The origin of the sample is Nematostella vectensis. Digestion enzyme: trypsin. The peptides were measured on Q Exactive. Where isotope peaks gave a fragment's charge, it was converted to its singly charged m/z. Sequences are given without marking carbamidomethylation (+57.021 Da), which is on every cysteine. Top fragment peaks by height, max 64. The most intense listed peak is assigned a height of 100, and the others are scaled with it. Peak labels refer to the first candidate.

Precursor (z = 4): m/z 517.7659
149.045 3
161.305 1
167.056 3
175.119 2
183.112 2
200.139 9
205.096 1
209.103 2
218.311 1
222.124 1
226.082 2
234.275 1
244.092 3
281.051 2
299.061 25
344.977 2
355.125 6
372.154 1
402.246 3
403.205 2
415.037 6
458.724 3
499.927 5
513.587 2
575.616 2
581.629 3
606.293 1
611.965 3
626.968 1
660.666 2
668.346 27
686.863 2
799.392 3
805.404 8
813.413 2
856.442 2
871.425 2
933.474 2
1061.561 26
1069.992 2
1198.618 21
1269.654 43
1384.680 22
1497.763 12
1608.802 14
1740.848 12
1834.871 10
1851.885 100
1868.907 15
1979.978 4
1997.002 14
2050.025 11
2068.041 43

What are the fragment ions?
175.119 (y1) | 183.112 (b2-NH3) | 200.139 (b2) | 209.103 (int AH) | 244.092 (int QD) | 372.154 (int QDQ) | 402.246 (y3) | 403.205 (y6²⁺) | 458.724 (y7-NH3²⁺) | 499.927 (y12³⁺) | 668.346 (y5) | 799.392 (b7) | 805.404 (y6) | 813.413 (y13²⁺) | 1061.561 (y8) | 1198.618 (y9) | 1269.654 (y10) | 1384.680 (y11) | 1497.763 (y12) | 1608.802 (y13-NH3) | 1740.848 (y14) | 1851.885 (y15-NH3) | 1868.907 (y15) | 1979.978 (y16-NH3) | 1997.002 (y16) | 2068.041 (p)

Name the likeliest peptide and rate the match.
  AKQDQLDAHKQHHEQVR (prob. 0.99)

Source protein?
Uncharacterized protein (NEMVEDRAFT_v1g243880, A7SA31), residues 273 to 289.

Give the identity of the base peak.
Ion: y15-NH3. m/z: 1851.885. Corresponds to the last 15 residues (QDQLDAHKQHHEQVR), charge 1+ after loss of ammonia.